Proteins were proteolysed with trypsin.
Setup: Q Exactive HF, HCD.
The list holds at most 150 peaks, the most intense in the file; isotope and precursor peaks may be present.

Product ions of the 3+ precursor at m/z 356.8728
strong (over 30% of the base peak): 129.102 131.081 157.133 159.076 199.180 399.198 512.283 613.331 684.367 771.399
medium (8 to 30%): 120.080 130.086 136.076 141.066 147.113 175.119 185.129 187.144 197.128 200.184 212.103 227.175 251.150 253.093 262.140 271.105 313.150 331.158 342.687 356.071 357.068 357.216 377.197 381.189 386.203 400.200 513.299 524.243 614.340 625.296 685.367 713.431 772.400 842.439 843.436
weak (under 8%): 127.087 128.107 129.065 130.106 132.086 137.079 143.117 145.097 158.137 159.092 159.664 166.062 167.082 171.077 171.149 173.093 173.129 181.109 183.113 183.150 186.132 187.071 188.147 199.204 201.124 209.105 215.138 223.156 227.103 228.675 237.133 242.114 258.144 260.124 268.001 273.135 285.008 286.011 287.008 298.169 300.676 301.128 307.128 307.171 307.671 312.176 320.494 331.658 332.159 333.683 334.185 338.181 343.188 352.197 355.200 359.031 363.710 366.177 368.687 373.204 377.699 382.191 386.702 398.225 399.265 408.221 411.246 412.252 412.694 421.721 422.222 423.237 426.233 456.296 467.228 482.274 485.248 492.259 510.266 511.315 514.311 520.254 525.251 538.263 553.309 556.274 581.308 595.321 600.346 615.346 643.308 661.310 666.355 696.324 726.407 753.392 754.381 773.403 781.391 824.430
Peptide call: IIASATIHDK [0.99]
Modifications: none; Chemical formula: C47H81N13O15; Calculated monoisotopic mass: 1067.5975 Da; Error: -0.9 ppm; Share of listed intensity explained: 70%; Neutral mass: 1067.597 Da; Residues the ladder does not order: none
Annotation: 147.113: y1 | 262.140: y2 | 399.198: y3 | 512.283: y4 | 613.331: y5 | 307.171: y5^2+ | 684.367: y6 | 342.687: y6^2+ | 771.399: y7 | 386.203: y7^2+ | 842.439: y8 | 421.721: y8^2+ | 227.175: b2 | 129.102: y1-18 | 130.086: y1-17 | 381.189: y3-18 | 595.321: y5-18 | 666.355: y6-18 | 333.683: y6-18^2+ | 753.392: y7-18 | 377.197: y7-18^2+ | 824.430: y8-18 | 199.180: a2 | 131.081: AS-28 internal | 141.066: AS-18 internal | 145.097: AT-28 internal | 157.133: IA-28 internal | 159.076: AS internal | 173.093: AT internal | 185.129: IA internal | 187.144: TI-28 internal | 197.128: TI-18 internal | 215.138: TI internal | 223.156: IH-28 internal | 242.114: SAT-18 internal | 251.150: IH internal | 253.093: HD internal | 260.124: SAT internal | 334.185: TIH-18 internal | 352.197: TIH internal | 366.177: IHD internal | 423.237: ATIH internal | 467.228: TIHD internal | 130.106: y1-18 isotope | 132.086: AS-28 internal isotope | 158.137: IA-28 internal isotope | 186.132: IA internal isotope | 188.147: TI-28 internal isotope | 200.184: a2 isotope | 307.671: y5^2+ isotope | 343.188: y6^2+ isotope | 377.699: y7-18^2+ isotope | 382.191: y3-18 isotope | 386.702: y7^2+ isotope | 400.200: y3 isotope | 422.222: y8^2+ isotope | 685.367: y6 isotope | 772.400: y7 isotope | 773.403: y7 2nd isotope | 843.436: y8 isotope